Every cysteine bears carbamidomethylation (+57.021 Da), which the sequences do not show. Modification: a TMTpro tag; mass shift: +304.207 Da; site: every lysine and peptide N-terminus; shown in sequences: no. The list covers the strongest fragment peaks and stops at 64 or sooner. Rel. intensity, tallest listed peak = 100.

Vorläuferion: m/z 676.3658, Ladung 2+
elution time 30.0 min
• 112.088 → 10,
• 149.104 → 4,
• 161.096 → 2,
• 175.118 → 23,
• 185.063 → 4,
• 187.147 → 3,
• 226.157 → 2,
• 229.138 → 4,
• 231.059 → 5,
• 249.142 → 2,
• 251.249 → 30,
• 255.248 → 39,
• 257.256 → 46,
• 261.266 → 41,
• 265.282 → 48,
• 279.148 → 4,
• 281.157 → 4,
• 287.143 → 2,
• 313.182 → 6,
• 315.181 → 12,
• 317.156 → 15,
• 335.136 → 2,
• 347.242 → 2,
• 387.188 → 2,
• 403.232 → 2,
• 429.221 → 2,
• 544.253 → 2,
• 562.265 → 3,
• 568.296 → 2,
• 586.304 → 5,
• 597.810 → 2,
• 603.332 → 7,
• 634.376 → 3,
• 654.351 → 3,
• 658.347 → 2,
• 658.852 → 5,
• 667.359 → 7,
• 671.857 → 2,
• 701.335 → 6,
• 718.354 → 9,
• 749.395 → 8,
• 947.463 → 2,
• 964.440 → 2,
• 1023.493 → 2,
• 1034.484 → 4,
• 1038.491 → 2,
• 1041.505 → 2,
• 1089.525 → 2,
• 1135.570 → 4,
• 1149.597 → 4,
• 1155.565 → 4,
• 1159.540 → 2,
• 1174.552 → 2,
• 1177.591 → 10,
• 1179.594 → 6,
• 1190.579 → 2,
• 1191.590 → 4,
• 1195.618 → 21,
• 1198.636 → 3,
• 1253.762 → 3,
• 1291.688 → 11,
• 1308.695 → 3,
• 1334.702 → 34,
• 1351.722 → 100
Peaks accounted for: 175.118 y1 | 603.332 y5 | 718.354 y6 | 634.376 b3 | 749.395 b4 | 1177.591 b8 | 586.304 y5-NH3 | 701.335 y6-NH3 | 667.359 prec-H2O 2+ | 1351.722 prec
Leading candidate: TLDDSANRR (probable)
Modified residues: only the fixed ones; Elemental formula: C48[13C]7H95N17[15N]2O20; Precursor mass error: -0.4 ppm; Matched intensity: 29%; Cleavages seen: 3 of 8; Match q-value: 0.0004

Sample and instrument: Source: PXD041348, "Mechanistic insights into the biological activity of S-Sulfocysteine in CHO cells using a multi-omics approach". The sample was taken from Cricetulus griseus. Conditions of this sample: run type: fraction series; strain: CHO-K1 GS; material: cells; extract: tryptic peptides, high pH reversed-phase fraction; fraction: fraction 1. Proteins were proteolysed with trypsin. Acquisition was done on timsTOF Pro.